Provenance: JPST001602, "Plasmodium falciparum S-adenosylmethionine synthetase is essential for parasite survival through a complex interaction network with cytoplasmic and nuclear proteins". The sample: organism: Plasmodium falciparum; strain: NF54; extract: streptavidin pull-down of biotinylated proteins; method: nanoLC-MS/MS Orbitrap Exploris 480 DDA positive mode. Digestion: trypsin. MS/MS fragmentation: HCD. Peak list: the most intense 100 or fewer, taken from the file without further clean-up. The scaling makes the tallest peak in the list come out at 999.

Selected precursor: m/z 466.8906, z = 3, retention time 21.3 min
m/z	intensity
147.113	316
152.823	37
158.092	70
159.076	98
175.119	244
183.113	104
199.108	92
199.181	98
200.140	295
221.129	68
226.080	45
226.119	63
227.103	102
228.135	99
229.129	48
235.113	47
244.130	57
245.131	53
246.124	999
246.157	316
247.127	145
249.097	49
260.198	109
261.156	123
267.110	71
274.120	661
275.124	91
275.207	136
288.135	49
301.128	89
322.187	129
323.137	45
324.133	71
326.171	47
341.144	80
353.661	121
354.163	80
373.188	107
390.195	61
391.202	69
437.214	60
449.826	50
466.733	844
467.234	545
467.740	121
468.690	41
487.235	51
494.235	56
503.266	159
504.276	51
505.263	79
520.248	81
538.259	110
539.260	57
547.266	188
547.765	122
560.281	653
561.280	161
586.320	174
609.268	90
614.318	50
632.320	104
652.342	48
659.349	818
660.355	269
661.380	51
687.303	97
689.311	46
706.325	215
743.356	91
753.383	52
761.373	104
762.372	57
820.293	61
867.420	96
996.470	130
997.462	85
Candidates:
#1 GTFPENTFDDKK (99%)
Modified residues: none
Chemical formula: C62H91N15O22
Explained intensity: 13%
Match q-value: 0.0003
Precursor neutral mass: 1397.650 Da
Fragment assignments: 147.113 [y1], 275.207 [y2], 505.263 [y4], 652.342 [y5], 753.383 [y6], 867.420 [y7], 996.470 [y8], 547.266 [y9^2], 159.076 [b2], 244.130 [y4-H2O^2], 538.259 [y9-H2O^2], 288.135 [b3-H2O], 547.765 [y9^2 isotope]